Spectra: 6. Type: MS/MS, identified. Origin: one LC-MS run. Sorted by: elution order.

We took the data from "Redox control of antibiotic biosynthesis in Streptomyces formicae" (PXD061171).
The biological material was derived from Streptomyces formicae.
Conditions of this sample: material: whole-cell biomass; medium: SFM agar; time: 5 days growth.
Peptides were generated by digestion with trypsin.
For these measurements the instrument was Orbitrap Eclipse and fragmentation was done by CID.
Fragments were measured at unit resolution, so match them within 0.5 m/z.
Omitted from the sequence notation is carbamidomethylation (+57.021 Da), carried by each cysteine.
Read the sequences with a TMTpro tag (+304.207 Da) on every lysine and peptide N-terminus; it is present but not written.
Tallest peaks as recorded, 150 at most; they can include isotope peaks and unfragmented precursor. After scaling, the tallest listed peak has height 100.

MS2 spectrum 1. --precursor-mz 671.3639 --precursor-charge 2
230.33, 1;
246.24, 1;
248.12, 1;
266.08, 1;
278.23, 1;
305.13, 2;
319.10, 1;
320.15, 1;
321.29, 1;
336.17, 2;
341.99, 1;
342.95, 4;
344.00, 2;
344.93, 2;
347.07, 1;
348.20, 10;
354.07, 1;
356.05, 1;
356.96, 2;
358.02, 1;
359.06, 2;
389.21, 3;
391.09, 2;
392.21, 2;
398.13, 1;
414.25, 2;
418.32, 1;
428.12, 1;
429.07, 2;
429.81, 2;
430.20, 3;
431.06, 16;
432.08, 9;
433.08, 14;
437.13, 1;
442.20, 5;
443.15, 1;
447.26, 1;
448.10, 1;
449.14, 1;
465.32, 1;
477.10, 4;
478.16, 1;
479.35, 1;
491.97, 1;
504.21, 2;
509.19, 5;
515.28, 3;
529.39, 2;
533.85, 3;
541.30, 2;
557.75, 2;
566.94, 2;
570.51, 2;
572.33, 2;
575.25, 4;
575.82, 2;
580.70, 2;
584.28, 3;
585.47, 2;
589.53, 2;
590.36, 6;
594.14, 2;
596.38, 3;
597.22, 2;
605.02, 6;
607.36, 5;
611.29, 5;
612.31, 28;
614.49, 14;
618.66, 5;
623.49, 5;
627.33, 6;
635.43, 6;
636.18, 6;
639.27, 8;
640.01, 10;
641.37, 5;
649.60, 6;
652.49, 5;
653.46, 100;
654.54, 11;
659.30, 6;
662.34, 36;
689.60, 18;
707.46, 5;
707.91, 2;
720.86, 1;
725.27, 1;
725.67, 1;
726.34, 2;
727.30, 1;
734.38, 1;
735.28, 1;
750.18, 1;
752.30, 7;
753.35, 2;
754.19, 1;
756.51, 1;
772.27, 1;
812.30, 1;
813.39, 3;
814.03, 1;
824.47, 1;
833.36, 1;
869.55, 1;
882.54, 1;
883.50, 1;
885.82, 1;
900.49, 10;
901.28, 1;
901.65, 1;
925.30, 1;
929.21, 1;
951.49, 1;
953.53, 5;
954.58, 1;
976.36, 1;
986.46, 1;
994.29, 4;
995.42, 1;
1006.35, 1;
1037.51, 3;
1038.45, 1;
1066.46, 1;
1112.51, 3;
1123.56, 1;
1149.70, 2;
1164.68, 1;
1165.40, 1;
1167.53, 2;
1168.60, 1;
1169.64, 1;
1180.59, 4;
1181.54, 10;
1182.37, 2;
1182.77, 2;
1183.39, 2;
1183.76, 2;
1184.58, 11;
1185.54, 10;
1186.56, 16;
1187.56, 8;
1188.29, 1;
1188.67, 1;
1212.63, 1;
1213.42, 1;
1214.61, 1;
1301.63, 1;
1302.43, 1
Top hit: HSSHAELTR (fairly confident)
What each peak is: 389.21 is y3; 414.25 is a1; 442.20 is b1; 443.15 is b1 isotope; 572.33 is y5-NH3; 662.34 is parent-H2O++; 813.39 is y7; 900.49 is y8; 953.53 is b6; 954.58 is b6 isotope; 1167.53 is b8; 1168.60 is b8 isotope

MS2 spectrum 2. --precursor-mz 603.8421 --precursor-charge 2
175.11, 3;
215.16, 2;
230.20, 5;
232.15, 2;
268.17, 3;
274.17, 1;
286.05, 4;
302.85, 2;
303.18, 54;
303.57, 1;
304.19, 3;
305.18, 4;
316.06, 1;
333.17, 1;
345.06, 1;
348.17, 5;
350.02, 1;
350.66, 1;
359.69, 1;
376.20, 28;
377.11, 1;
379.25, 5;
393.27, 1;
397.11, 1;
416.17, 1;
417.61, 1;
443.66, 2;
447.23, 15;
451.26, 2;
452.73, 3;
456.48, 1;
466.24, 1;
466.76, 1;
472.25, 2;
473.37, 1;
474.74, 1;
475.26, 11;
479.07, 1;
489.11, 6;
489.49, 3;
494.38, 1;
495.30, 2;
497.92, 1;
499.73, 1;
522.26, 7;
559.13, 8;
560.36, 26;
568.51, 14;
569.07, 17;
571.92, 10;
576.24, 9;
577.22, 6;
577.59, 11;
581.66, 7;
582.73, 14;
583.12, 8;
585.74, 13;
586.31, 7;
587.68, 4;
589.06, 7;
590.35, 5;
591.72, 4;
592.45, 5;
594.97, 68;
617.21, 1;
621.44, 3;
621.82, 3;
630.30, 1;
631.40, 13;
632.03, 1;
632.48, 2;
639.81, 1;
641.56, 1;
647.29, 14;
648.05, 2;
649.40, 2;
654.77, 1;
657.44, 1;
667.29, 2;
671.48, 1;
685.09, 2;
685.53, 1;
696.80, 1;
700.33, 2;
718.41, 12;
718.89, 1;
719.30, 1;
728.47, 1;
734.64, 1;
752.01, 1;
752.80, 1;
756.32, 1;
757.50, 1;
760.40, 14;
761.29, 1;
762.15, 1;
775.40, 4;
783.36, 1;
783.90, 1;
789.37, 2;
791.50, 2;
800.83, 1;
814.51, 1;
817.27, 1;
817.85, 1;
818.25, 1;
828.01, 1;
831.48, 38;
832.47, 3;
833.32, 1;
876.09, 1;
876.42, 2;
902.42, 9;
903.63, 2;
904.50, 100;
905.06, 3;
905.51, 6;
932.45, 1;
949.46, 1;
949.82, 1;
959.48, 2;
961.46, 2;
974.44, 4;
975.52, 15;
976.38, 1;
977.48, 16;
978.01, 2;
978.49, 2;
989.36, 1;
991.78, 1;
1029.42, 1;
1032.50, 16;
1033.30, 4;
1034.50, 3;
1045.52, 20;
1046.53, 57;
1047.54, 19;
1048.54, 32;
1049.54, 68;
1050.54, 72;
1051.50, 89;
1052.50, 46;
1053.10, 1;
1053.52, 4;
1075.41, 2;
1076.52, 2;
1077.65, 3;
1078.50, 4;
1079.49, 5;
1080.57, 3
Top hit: AALASGEAGR (confident)
What each peak is: 175.11 is y1; 215.16 is y2-NH3; 232.15 is y2; 286.05 is y3-NH3; 303.18 is y3; 348.17 is a1; 376.20 is b1; 377.11 is b1 isotope; 447.23 is b2; 560.36 is b3; 576.24 is y6; 594.97 is parent-H2O++; 631.40 is b4; 647.29 is y7; 700.33 is b5-H2O; 718.41 is b5; 760.40 is y8; 761.29 is y8 isotope; 775.40 is b6; 831.48 is y9; 832.47 is y9 isotope; 904.50 is b7; 975.52 is b8; 976.38 is b8 isotope; 1032.50 is b9

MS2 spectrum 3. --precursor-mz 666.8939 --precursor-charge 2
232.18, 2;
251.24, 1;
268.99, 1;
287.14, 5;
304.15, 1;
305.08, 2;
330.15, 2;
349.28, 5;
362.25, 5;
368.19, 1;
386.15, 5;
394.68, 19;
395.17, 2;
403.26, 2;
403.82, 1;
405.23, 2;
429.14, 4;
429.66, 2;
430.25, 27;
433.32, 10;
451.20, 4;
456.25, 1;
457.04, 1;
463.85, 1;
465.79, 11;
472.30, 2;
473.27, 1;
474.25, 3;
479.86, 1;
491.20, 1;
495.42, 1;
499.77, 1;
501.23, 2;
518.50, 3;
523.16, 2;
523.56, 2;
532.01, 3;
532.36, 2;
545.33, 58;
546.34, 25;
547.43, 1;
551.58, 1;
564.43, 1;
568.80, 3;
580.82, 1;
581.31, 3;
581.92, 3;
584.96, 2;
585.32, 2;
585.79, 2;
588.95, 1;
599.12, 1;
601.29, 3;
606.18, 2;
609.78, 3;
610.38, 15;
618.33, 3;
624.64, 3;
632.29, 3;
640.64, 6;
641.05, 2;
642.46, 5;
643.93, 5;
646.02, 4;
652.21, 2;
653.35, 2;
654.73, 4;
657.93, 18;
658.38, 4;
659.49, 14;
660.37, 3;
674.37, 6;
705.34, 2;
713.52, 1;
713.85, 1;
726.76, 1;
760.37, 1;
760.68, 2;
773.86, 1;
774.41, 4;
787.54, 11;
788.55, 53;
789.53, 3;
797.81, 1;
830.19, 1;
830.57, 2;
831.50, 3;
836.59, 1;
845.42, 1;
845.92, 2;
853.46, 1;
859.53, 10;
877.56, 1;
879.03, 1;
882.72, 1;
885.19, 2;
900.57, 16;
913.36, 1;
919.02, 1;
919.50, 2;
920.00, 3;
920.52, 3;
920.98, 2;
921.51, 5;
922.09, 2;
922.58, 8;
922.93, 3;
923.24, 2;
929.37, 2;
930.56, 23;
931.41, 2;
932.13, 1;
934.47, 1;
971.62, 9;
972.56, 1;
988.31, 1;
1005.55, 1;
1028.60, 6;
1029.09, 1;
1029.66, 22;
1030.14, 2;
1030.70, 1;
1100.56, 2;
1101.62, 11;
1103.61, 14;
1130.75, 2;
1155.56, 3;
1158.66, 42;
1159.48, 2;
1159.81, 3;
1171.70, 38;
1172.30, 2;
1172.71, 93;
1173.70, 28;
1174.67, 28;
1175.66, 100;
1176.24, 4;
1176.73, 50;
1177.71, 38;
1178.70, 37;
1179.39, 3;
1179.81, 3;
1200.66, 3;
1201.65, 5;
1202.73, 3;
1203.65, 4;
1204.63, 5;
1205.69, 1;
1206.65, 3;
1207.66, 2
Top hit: GALLEAAVER (confident)
What each peak is: 287.14 is y2-NH3; 362.25 is b1; 433.32 is b2; 474.25 is y4; 518.50 is a3; 545.33 is y5; 546.34 is b3; 547.43 is b3 isotope; 657.93 is parent-H2O++; 659.49 is b4; 660.37 is b4 isotope; 674.37 is y6; 787.54 is y7; 788.55 is b5; 789.53 is b5 isotope; 859.53 is b6; 900.57 is y8; 930.56 is b7; 931.41 is b7 isotope; 971.62 is y9; 972.56 is y9 isotope; 1029.66 is b8; 1130.75 is a9; 1158.66 is b9; 1159.48 is b9 isotope

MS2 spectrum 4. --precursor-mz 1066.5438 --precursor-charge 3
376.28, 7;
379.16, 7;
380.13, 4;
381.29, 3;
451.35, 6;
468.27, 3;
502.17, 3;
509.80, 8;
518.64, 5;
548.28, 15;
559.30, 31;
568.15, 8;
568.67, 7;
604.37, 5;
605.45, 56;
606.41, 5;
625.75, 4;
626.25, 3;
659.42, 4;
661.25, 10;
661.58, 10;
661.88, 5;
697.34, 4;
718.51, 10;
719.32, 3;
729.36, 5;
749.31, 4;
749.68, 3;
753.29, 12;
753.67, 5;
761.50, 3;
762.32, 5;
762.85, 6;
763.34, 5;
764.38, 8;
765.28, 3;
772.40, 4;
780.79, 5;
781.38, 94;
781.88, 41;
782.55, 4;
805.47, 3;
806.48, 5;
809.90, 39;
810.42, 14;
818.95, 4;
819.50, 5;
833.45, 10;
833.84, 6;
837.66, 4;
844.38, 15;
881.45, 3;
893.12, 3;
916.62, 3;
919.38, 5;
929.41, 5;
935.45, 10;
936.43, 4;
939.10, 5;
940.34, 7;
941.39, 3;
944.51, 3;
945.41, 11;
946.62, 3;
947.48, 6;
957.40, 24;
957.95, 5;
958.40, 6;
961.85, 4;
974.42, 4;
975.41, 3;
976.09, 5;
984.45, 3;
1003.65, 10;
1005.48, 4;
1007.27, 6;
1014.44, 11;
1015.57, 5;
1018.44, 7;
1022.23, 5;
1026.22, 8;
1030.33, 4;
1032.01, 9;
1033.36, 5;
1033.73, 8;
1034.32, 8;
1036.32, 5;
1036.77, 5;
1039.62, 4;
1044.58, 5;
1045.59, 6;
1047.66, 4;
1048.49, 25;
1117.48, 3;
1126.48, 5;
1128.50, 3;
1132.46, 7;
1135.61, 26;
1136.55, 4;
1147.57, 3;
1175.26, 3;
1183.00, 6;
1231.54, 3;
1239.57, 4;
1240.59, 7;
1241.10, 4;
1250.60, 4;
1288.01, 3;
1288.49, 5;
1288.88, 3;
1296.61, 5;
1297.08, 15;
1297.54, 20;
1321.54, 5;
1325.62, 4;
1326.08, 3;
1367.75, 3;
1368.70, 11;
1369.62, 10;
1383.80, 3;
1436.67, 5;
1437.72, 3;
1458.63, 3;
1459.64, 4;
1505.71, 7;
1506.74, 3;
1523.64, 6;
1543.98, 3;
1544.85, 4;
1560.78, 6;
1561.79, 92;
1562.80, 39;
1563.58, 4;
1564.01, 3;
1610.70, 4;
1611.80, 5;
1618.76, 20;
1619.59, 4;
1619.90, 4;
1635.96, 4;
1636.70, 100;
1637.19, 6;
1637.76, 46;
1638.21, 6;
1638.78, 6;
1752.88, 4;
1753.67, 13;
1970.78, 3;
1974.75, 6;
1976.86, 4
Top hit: APADFETVDADSIPANM[+15.9949]EGLDIGPK (confident)
What each peak is: 376.28 is b1; 451.35 is y1; 548.28 is y2; 605.45 is y3; 606.41 is y3 isotope; 659.42 is b4; 661.25 is b10++; 718.51 is y4; 719.32 is y4 isotope; 753.29 is b12-H2O++; 781.38 is y12++; 806.48 is b5; 809.90 is b13-H2O++; 833.45 is y5; 881.45 is y14++; 935.45 is b6; 936.43 is b6 isotope; 1003.65 is y7; 1032.01 is y17++; 1033.73 is b17++; 1135.61 is b8; 1136.55 is b8 isotope; 1250.60 is b9; 1297.54 is b22++; 1321.54 is b10; 1436.67 is b11; 1437.72 is b11 isotope; 1523.64 is b12; 1561.79 is y12; 1562.80 is y12 isotope; 1618.76 is b13-H2O; 1619.59 is b13-H2O isotope; 1636.70 is b13

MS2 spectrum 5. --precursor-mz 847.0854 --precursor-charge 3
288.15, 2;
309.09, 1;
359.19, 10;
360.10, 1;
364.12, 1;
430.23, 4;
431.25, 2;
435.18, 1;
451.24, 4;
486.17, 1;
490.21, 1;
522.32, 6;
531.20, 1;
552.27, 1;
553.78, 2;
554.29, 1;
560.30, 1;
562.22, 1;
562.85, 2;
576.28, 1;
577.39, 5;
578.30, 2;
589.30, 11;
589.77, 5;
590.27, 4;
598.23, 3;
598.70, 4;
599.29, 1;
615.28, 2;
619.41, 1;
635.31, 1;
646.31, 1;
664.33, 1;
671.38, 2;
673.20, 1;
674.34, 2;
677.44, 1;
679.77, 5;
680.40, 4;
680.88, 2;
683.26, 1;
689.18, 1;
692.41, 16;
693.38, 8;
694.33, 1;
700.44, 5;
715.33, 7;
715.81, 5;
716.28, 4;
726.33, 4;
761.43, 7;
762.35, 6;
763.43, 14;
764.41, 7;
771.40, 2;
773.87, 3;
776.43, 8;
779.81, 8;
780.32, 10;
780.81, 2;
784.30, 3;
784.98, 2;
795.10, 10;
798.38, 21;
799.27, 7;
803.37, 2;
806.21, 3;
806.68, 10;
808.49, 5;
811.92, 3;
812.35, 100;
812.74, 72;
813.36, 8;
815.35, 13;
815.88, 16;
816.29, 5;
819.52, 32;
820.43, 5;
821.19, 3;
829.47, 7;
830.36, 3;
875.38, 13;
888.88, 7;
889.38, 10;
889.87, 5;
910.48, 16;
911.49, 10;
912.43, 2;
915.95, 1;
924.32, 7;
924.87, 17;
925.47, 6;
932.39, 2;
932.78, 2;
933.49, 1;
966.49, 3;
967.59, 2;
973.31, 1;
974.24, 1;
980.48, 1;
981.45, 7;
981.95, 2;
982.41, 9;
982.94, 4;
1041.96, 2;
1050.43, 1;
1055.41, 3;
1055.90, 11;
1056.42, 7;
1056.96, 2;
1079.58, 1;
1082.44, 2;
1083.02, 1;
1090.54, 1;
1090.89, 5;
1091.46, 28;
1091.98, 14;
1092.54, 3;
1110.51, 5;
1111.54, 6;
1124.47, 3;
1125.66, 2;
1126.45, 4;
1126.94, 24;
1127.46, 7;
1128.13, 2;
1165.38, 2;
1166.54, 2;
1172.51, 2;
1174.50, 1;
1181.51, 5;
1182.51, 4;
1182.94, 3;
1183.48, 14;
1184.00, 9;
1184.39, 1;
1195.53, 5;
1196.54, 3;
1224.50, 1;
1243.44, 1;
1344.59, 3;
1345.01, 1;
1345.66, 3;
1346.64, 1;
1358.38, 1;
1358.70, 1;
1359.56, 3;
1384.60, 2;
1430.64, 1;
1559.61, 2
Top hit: GDTGYPAGTAYAEAFADFAALR (fairly confident)
What each peak is: 288.15 is y2; 359.19 is y3; 360.10 is y3 isotope; 430.23 is y4; 431.25 is y4 isotope; 577.39 is y5; 692.41 is y6; 693.38 is y6 isotope; 715.33 is b12++; 763.43 is y7; 764.41 is y7 isotope; 780.32 is b5-H2O or b13++; 798.38 is b5; 799.27 is b5 isotope; 806.68 is b14-H2O++; 815.88 is b14++; 889.38 is b15++; 910.48 is y8; 911.49 is y8 isotope; 924.87 is b16++; 966.49 is b7; 982.41 is b17++; 1055.90 is b18++; 1091.46 is b19++; 1110.51 is y10; 1124.47 is b9; 1125.66 is b9 isotope; 1126.94 is b20++; 1181.51 is y11; 1182.51 is y11 isotope; 1183.48 is b21++; 1195.53 is b10; 1196.54 is b10 isotope; 1344.59 is y12

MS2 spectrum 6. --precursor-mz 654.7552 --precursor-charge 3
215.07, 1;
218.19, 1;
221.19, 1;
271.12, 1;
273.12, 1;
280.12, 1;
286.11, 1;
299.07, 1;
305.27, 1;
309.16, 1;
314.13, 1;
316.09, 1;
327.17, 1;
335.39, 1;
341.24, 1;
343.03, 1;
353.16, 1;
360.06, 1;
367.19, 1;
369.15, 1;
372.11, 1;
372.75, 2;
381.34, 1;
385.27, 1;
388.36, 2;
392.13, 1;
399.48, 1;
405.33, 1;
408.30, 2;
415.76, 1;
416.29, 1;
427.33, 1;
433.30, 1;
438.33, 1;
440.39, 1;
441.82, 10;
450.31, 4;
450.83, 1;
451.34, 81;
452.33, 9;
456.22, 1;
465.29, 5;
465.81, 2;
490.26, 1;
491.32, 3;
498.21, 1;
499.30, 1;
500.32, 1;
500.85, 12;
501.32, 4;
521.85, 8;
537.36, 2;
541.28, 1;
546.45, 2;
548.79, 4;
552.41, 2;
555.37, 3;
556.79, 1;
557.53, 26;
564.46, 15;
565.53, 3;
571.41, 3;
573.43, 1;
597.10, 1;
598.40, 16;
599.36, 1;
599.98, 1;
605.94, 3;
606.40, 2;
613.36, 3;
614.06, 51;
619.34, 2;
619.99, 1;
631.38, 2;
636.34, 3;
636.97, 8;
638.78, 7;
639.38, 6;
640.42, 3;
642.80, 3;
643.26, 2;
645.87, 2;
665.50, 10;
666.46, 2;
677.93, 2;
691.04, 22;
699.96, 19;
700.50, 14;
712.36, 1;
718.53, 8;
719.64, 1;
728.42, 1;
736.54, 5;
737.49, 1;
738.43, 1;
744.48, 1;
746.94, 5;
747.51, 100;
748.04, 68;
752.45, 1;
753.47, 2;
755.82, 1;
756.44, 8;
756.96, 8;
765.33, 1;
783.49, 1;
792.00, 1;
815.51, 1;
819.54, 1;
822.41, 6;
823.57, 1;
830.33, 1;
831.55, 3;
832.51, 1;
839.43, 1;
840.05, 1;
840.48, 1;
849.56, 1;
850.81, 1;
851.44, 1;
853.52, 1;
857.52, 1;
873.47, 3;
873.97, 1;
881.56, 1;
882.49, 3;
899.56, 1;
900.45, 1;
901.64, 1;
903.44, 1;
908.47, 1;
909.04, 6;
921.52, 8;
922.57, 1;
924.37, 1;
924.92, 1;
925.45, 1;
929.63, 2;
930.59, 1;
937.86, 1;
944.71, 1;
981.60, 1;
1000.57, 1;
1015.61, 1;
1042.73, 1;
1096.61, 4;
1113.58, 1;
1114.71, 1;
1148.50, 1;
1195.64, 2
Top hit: SPELVVALLATLK (confident)
What each peak is: 451.34 is y1; 452.33 is y1 isotope; 465.29 is b6++; 500.85 is b7++; 557.53 is b8++; 564.46 is y2; 565.53 is y2 isotope; 614.06 is b9++; 665.50 is y3; 666.46 is y3 isotope; 691.04 is b11-H2O++; 699.96 is b11++; 718.53 is y4-H2O; 719.64 is y4-H2O isotope; 736.54 is y4; 737.49 is y4 isotope; 747.51 is b12-H2O++; 756.44 is b12++; 831.55 is y5-H2O; 832.51 is y5-H2O isotope